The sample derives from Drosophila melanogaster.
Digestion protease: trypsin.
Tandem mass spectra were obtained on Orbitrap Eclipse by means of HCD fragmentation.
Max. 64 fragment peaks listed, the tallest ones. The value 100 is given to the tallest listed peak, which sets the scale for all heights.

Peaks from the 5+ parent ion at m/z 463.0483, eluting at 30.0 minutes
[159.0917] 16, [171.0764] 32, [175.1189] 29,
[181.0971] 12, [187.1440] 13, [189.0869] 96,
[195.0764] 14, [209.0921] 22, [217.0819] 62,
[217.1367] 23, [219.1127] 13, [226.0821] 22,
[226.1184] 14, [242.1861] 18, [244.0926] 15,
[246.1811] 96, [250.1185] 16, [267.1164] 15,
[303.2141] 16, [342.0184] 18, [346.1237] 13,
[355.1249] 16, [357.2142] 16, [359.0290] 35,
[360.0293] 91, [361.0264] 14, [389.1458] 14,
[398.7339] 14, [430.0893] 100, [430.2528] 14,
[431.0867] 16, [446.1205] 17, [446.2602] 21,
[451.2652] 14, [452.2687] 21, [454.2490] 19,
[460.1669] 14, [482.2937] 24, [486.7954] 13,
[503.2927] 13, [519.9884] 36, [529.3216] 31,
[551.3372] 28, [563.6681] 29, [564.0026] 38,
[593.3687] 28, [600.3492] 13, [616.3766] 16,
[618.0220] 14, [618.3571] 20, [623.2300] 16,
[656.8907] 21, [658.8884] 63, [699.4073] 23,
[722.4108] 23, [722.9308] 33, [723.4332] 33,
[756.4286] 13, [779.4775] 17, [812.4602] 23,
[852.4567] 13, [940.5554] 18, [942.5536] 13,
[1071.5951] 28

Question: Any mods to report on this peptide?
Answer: No, there is none to report.

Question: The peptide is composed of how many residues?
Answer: The peptide has 20 residues.

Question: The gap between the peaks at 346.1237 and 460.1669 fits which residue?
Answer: A difference of 114.0432 is observed; it matches asparagine (N), residue mass 114.0429.

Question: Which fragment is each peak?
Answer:
246.1811 → y2
446.2602 → y4
529.3216 → y10++
593.3687 → y11++
658.8884 → y12++
722.9308 → y13++
482.2937 → y13+++
779.4775 → y14++
519.9884 → y14+++
563.6681 → y15+++
618.0220 → y16+++
217.0819 → b2
346.1237 → b3
460.1669 → b4
623.2300 → b5
357.2142 → y3-H2O
189.0869 → a2
564.0026 → y15+++ isotope
618.3571 → y16+++ isotope
723.4332 → y13++ isotope

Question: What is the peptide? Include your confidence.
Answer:
1. SEENYMLKMKASRALLAEVK, very high

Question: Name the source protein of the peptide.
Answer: LD30448p (CG10576, Q5U0Z2), residues 250 to 269; the same sequence is also encoded elsewhere (other genes: 1).

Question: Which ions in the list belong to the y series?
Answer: y2, y4, y10, y11, y12, y13, y14, y15 and y16.

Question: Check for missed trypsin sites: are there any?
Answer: It contains 3, located after K8, K10 and R13.